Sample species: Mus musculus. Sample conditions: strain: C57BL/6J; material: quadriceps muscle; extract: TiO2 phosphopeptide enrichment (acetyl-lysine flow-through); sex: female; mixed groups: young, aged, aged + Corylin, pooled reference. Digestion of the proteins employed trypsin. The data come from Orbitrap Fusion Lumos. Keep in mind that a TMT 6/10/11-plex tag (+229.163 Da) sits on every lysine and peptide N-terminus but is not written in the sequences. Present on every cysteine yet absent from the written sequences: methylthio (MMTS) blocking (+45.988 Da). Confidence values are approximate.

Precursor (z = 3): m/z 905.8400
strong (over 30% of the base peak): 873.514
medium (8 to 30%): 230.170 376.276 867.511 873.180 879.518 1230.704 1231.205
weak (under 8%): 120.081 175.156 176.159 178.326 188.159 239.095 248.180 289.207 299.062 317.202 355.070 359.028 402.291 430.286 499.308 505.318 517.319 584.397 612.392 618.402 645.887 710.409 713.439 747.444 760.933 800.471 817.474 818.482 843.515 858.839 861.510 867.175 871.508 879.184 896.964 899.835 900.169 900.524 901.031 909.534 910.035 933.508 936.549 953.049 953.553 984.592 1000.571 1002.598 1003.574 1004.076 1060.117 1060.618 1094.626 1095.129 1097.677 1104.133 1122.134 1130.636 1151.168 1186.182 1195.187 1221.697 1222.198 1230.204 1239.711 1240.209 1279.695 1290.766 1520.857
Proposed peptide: SIS[+79.9663]LTSALLTEKDAELEK - 0.75; SISLT[+79.9663]SALLTEKDAELEK - 0.20
Protein's organism: Mus musculus | Neutral mass: 2714.498 Da
Fragment ions, taking the likeliest candidate: 376.276 = y1; 505.318 = y2; 618.402 = y3; 747.444 = y4; 818.482 = y5; 933.508 = y6; 1290.766 = y7; 645.887 = y7^2; 710.409 = y8^2; 1520.857 = y9; 760.933 = y9^2; 817.474 = y10^2; 909.534 = y12^2; 953.049 = y13^2; 1003.574 = y14^2; 1060.117 = y15^2; 317.202 = b1; 430.286 = b2; 1094.626 = y16-H3PO4^2; 1151.168 = y17-H3PO4^2; 499.308 = b3-H3PO4; 612.392 = b4-H3PO4; 713.439 = b5-H3PO4; 800.471 = b6-H3PO4; 871.508 = b7-H3PO4; 984.592 = b8-H3PO4; 1097.677 = b9-H3PO4; 900.524 = b13-H3PO4^2; 1000.571 = b15-H3PO4^2; 289.207 = a1; 402.291 = a2; 873.180 = prec-H3PO4^3; 899.835 = prec-H2O^3; 900.169 = prec-NH3^3; 230.170 = intact tag; 901.031 = b13-H3PO4^2 M+1; 910.035 = y12^2 M+1; 953.553 = y13^2 M+1; 1004.076 = y14^2 M+1; 1060.618 = y15^2 M+1; 1095.129 = y16-H3PO4^2 M+1